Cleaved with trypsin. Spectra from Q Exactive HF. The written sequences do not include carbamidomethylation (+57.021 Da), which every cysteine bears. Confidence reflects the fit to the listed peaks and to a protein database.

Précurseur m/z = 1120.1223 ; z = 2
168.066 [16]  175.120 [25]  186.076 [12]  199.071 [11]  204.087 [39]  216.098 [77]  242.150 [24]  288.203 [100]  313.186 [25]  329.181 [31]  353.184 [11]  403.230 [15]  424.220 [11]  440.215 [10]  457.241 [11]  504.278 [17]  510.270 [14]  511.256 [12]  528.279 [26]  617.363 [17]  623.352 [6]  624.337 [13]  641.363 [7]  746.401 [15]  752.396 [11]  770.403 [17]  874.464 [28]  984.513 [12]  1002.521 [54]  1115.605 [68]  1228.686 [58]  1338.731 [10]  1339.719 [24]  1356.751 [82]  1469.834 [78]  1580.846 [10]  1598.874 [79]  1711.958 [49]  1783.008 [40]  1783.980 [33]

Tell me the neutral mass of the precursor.
2238.230 Da, the result of (m/z minus 1.00728) times 2.

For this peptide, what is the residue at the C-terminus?
R = arginine.

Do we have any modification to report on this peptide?
No, none.

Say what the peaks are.
y1 = 175.120, y2 = 288.203, y3 = 403.230, y4 = 504.278, y5 = 617.363, y6 = 746.401, y7 = 874.464, y8 = 1002.521, y9 = 1115.605, y10 = 1228.686, y11 = 1356.751, y12 = 1469.834, y13 = 1598.874, y14 = 1711.958, y15 = 1783.008, b2 = 216.098, b3 = 329.181, b4 = 457.241, b5 = 528.279, b6 = 641.363, b7 = 770.403, y8-H2O = 984.513, y11-H2O = 1338.731, y11-NH3 = 1339.719, b2-NH3 = 199.071, b4-NH3 = 440.215, b5-H2O = 510.270, b5-NH3 = 511.256, b6-H2O = 623.352, b6-NH3 = 624.337, b7-H2O = 752.396, internal QL = 242.150, internal LQA = 313.186

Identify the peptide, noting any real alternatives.
SQLQALEIQLLQQELTDLR, firm, 99%

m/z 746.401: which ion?
m/z 746.401: y6, the last 6 residues (ELTDLR), charge 1+.

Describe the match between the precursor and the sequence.
Theoretical m/z 1120.1183; mass error +3.6 ppm.